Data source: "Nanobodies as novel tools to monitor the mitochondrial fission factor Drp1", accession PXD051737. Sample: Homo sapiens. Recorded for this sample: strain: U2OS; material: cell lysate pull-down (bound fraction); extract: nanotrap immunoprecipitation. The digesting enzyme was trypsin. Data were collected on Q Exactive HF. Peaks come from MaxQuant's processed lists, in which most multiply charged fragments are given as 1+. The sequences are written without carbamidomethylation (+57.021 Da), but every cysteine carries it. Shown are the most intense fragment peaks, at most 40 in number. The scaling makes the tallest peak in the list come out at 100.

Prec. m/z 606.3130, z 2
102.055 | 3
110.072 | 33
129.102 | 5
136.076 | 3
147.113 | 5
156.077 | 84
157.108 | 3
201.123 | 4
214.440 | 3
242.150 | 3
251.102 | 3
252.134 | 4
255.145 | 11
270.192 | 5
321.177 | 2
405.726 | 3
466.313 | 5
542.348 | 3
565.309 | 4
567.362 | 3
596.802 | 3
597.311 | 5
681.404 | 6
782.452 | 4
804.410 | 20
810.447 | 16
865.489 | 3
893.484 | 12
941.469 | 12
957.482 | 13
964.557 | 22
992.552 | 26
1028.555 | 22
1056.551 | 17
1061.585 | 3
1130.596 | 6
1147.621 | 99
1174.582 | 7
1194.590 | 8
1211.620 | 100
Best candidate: RLPVTNEM[+15.9949]VH (very high, 99%)
Monoisotopic mass: 1210.6128 Da; Precursor error: -1.2 ppm; Matched intensity: 62%; From protein: Dynamin-1-like protein (DNM1L, O00429); Taxon: Homo sapiens; Cleavage: one end was not made by the enzyme
Marked peaks:
mz,ion
1211.62,p
156.08,y_1
110.07,immonium H
992.55,b_9-CH4SO
1028.56,a_9
1056.55,b_9
810.45,b_7
957.48,b_8
893.48,b_8-CH4SO
255.15,y_2
681.40,b_6
466.31,b_4
270.19,b_2
597.31,p-H2O^2+
782.45,a_7
567.36,b_5
102.06,immonium E
405.73,b_7^2+